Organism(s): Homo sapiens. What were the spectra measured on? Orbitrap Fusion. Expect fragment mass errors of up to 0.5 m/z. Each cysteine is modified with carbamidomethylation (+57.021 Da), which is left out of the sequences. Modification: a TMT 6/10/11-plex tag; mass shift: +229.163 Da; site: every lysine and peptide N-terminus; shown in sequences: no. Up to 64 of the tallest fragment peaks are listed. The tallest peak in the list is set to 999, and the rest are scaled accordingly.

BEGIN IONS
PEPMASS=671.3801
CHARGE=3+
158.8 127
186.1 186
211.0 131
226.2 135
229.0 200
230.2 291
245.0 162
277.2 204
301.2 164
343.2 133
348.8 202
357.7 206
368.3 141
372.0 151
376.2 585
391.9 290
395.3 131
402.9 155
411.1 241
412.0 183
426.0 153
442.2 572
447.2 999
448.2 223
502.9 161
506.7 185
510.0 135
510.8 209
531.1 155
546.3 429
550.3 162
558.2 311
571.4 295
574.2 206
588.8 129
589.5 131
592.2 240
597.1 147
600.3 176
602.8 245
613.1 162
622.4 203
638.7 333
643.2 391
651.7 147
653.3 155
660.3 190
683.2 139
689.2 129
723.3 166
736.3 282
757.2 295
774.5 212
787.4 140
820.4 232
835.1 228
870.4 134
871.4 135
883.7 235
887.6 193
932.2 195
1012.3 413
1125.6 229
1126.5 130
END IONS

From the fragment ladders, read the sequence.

The 3+ precursor at m/z 671.3801 corresponds to a neutral mass of 2011.118 Da.

y series, C-terminal residue first, counted from water plus a proton (19.018):
y1 376.2: +357.2 = K(+229.16)
y2 447.2: +71.0 = A
y3 546.3: +99.1 = V
y4 660.3: +114.0 = N
y5 774.5: +114.2 = N
y6 887.6: +113.1 = L/I
What is left from the last y ion to MH+: 1124.5 = a stretch that the mass alone does not identify

b fragments, read from the N-terminus, starting with one proton (1.007):
b ion 411.1: +410.1 = a stretch that the mass alone does not identify
b ion 510.0: +98.9 = V
b ion 736.3: +226.3 = a gap, perhaps E + P, or L/I + L/I
b ion 1012.3: +276.0 = a gap, perhaps E + F, or E + M(+15.99), or L/I + Y
b ion 1125.6: +113.3 = L/I

From these steps alone: (410.1 Da)V(226.3 Da)(276.0 Da)LLNNVAK. Leu and Ile weigh the same, so both are written L.

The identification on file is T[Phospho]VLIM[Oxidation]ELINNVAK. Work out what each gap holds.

410.1 Da is [TMT6plex]-T[Phospho], whose residues add up to 410.177.
226.3 Da is LI, whose residues add up to 226.168.
276.0 Da is M[Oxidation]E, whose residues add up to 276.078.
Its calculated mass is 2011.119 Da, and the precursor gives 2011.118.

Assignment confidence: confident
Annotated peaks: 447.2 is y2, 376.2 is y1, 442.2 is b5^2, 546.3 is y3, 1012.3 is b6, 736.3 is b4, 411.1 is b1, 1125.6 is b7, 448.2 is y2 13C, 774.5 is y5, 887.6 is y6, 660.3 is y4, 506.7 is b6^2, 510.0 is b2, 1126.5 is b7 13C